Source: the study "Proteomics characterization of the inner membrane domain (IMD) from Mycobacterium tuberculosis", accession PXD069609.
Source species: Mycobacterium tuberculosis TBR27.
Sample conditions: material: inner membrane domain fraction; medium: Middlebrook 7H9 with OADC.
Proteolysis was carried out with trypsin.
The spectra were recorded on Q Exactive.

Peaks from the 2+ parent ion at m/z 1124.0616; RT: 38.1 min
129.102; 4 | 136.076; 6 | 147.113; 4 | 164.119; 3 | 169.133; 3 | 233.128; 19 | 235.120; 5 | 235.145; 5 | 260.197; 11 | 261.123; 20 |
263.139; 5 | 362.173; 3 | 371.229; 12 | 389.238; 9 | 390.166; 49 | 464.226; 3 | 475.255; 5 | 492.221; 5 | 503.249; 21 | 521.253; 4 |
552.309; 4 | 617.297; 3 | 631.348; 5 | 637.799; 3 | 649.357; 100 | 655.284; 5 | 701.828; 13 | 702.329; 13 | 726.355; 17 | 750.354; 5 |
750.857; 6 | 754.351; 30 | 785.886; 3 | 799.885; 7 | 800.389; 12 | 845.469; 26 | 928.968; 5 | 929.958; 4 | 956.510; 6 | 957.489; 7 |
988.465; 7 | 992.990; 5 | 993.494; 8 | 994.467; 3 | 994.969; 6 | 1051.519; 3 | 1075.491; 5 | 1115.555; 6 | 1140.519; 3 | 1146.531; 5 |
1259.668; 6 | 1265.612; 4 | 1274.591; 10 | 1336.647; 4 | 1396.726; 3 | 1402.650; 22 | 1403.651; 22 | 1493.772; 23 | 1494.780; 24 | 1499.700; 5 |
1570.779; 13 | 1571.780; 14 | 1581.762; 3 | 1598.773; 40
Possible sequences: {"VYAGPEHPHSAQQPVPYELK": 0.99}
Modified residues: none
Molecular formula: C103H151N27O30
Theoretical neutral mass: 2246.1120 Da
Share of listed intensity explained: 91%
Bonds covered: 15 of 19
Protein match: Large ribosomal subunit protein uL13 (rplM, P9WHE1)
Measured neutral mass: 2246.109 Da
Identified fragments:
129.102; 4 [y1-H2O] | 136.076; 6 [Imm-Y] | 147.113; 4 [y1] | 164.119; 3 [?] | 169.133; 3 [?] | 233.128; 19 [internal-PY-CO] | 235.120; 5 [internal-HP] | 235.145; 5 [a2] | 260.197; 11 [y2] | 261.123; 20 [internal-PY] |
263.139; 5 [b2] | 362.173; 3 [?] | 371.229; 12 [y3-H2O] | 389.238; 9 [y3] | 390.166; 49 [internal-PYE] | 464.226; 3 [?] | 475.255; 5 [?] | 492.221; 5 [?] | 503.249; 21 [internal-PYEL] | 521.253; 4 [internal-PHSAQ] |
552.309; 4 [?] | 617.297; 3 [b6] | 631.348; 5 [y5-H2O] | 637.799; 3 [b12++] | 649.357; 100 [y5] | 655.284; 5 [?] | 701.828; 13 [b13++] | 702.329; 13 [b13++ iso1] | 726.355; 17 [a7] | 750.354; 5 [b14++] |
750.857; 6 [b14++ iso1] | 754.351; 30 [b7] | 785.886; 3 [?] | 799.885; 7 [b15++] | 800.389; 12 [b15++ iso1] | 845.469; 26 [y7] | 928.968; 5 [y16++] | 929.958; 4 [?] | 956.510; 6 [y8-NH3] | 957.489; 7 [?] |
988.465; 7 [b9] | 992.990; 5 [y18++] | 993.494; 8 [y18++ iso1] | 994.467; 3 [b18++] | 994.969; 6 [b18++ iso1] | 1051.519; 3 [?] | 1075.491; 5 [b10] | 1115.555; 6 [p-NH3++] | 1140.519; 3 [?] | 1146.531; 5 [b11] |
1259.668; 6 [y11] | 1265.612; 4 [?] | 1274.591; 10 [b12] | 1336.647; 4 [?] | 1396.726; 3 [y12] | 1402.650; 22 [b13] | 1403.651; 22 [b13 iso1] | 1493.772; 23 [y13] | 1494.780; 24 [y13 iso1] | 1499.700; 5 [b14] |
1570.779; 13 [a15] | 1571.780; 14 [a15 iso1] | 1581.762; 3 [?] | 1598.773; 40 [b15]